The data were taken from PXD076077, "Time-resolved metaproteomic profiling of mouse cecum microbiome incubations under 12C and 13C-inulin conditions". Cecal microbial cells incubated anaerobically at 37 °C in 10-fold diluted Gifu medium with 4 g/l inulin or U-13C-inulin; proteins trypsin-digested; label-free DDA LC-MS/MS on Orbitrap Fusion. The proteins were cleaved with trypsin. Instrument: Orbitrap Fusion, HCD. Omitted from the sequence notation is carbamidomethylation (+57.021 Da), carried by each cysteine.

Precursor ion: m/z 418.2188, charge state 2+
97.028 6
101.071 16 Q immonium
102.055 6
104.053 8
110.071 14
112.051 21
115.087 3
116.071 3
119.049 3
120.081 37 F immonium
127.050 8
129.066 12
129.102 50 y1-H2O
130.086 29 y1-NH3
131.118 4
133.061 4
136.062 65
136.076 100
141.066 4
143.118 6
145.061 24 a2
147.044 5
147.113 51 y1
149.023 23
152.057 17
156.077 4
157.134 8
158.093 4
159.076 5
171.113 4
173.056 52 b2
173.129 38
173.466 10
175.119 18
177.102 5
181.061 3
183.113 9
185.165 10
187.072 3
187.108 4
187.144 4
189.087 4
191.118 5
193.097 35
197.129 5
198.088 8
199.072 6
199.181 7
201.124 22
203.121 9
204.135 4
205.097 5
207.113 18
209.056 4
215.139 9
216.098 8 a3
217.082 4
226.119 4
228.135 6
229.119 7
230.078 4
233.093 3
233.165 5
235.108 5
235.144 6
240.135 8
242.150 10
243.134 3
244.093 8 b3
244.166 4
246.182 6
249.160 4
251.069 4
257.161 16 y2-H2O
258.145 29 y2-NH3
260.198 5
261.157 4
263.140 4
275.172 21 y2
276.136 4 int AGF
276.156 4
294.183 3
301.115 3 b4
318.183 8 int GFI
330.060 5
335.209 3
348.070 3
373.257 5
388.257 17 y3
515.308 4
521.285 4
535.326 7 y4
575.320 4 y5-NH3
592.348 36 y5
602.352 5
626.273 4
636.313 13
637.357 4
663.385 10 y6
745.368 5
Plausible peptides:
- DGAGFIQK (confidence 99%)
Monoisotopic mass: 834.4236 Da
Explained intensity: 37%
Neutral mass: 834.423 Da
Order not fixed by the main ion series: D1-G2